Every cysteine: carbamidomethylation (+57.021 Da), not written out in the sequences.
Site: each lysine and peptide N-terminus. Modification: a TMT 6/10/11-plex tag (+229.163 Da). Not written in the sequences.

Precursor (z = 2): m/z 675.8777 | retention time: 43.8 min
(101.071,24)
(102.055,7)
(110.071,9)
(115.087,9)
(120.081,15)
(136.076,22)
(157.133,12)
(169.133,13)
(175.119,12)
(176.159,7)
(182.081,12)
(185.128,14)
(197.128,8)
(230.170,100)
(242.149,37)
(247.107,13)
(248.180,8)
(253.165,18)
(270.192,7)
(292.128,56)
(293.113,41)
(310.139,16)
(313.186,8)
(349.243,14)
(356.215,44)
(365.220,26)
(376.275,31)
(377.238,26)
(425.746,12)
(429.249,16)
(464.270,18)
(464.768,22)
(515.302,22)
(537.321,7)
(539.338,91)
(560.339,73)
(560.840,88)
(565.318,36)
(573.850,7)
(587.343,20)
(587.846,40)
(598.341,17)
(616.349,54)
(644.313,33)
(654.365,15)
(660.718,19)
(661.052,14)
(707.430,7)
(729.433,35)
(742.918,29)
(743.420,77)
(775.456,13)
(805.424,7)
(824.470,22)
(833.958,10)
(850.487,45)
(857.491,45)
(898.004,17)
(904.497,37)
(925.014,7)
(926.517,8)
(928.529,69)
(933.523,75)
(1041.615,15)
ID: EGVTLQALQY, secure
Theoretical neutral mass: 1349.7394 Da
Cleavages seen: 7 of 9
Source protein: RNA-binding protein KhpB (khpB, A0A6P1ZNG0)
Taxon: Oceanidesulfovibrio marinus
Neutral mass: 1349.741 Da
Matched peaks: 182.081 -> y1 +Y | 310.139 -> y2 +Q | 515.302 -> b3 +EGV | 616.349 -> b4 +T | 729.433 -> b5 +L | 857.491 -> b6 +Q | 928.529 -> b7 +A | 1041.615 -> b8 +L | 292.128 -> y2-H2O | 293.113 -> y2-NH3 | 598.341 -> b4-H2O | 313.186 -> int LQA | 101.071 -> immonium Q | 102.055 -> immonium E | 136.076 -> immonium Y | 230.170 -> cleaved tag

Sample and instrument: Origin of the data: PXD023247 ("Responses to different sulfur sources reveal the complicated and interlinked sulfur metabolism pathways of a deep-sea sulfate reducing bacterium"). Taxonomy: Oceanidesulfovibrio marinus. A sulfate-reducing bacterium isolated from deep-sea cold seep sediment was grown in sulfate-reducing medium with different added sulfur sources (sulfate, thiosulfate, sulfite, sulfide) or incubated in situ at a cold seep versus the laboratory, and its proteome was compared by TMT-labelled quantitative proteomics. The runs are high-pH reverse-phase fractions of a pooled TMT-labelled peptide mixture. Conditions of this sample: run type: fraction series; strain: CS1; material: cells. Digestion enzyme: trypsin. Fragmentation was carried out by HCD, with Q Exactive Plus as the instrument.